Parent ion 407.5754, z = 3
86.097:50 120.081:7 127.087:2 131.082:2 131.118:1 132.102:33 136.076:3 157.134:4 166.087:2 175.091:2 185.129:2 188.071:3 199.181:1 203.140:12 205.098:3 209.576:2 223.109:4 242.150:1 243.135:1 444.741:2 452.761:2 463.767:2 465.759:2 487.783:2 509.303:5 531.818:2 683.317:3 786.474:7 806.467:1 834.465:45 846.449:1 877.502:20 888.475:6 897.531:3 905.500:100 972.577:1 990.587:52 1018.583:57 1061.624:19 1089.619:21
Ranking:
  RPRTPPEAIAL 90%
Mods: none; Formula: C54H93N17O15; Precursor error: +0.5 ppm; Cleavages seen: 4 of 10; From protein: Glycogen synthase kinase-3 beta (GSK3B, P49841); Residues: 306-316; Observed mass: 1219.704 Da
Fragment assignments:
86.097 50 immonium L/I
120.081 7 ?
127.087 2 ?
131.082 2 ?
131.118 1 ?
132.102 33 y1+
136.076 3 ?
157.134 4 ?
166.087 2 ?
175.091 2 ?
185.129 2 y2-H2O+
188.071 3 ?
199.181 1 ?
203.140 12 y2+
205.098 3 ?
209.576 2 ?
223.109 4 ?
242.150 1 ?
243.135 1 ?
444.741 2 b8-NH3++
452.761 2 ?
463.767 2 ?
465.759 2 ?
487.783 2 ?
509.303 5 ?
531.818 2 ?
683.317 3 ?
786.474 7 ?
806.467 1 a7+
834.465 45 b7+
846.449 1 ?
877.502 20 a8+
888.475 6 b8-NH3+
897.531 3 ?
905.500 100 b8+
972.577 1 ?
990.587 52 a9+
1018.583 57 b9+
1061.624 19 a10+
1089.619 21 b10+

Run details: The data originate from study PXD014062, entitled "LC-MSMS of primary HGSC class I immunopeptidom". Sample source (organism): Homo sapiens. Recorded for this sample: material: ovarian tumor tissue; clinical group: high-grade serous ovarian carcinoma; extract: MHC class I immunoprecipitated peptides (W6/32). The analysis was done without digesting the sample with a protease. Mass spectrometer used: Q Exactive HF.